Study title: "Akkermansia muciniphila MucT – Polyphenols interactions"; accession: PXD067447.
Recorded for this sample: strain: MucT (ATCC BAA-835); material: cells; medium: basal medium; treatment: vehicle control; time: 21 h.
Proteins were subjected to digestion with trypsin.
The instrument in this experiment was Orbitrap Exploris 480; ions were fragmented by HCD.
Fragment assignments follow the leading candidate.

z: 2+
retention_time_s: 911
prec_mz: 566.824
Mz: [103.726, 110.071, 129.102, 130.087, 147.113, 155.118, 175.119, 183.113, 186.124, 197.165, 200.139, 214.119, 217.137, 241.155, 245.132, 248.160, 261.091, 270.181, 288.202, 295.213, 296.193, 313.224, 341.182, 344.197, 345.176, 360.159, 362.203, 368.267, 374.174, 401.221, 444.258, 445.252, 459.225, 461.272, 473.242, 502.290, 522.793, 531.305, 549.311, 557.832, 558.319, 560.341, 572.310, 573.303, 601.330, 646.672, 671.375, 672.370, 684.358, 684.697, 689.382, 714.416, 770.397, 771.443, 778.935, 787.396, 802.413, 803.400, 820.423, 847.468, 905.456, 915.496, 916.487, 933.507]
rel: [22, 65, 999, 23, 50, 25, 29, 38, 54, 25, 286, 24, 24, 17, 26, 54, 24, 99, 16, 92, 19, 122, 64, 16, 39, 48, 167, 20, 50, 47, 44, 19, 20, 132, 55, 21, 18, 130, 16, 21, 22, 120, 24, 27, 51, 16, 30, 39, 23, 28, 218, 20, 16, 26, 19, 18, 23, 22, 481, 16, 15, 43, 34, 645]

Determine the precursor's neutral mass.
1131.633 Da, the result of (m/z minus 1.00728) times 2.

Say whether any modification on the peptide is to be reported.
No.

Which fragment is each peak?
y_1+ +K (147.11), y_2+ +T (248.16), y_3+ +N (362.20), y_4+ +V (461.27), y_5+ +V (560.34), y_6+ +E (689.38), y_7+ +M (820.42), y_8+ +L (933.51), y_9++ +K (531.31), b_2+ +AK (200.14), b_3+ +L (313.22), b_5+ +ME (573.30), b_6+ +V (672.37), b_7+ +V (771.44), y_1-H2O+ (129.10), y_1-NH3+ (130.09), y_3-NH3+ (345.18), y_6-H2O+ (671.38), y_7-H2O+ (802.41), y_7-NH3+ (803.40), y_8-H2O+ (915.50), y_8-NH3+ (916.49), y_9-NH3++ (522.79), b_2-NH3+ (183.11), b_3-H2O+ (295.21), int. VN-CO (186.12), int. VN (214.12), int. LM-CO (217.14), int. LM (245.13), int. ME (261.09), int. MEV (360.16), int. LME (374.17), int. MEVV (459.23), int. LMEV (473.24)

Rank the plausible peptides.
#1 AKLMEVVNTK (99%)

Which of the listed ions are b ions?
b2, b3, b5, b6 and b7.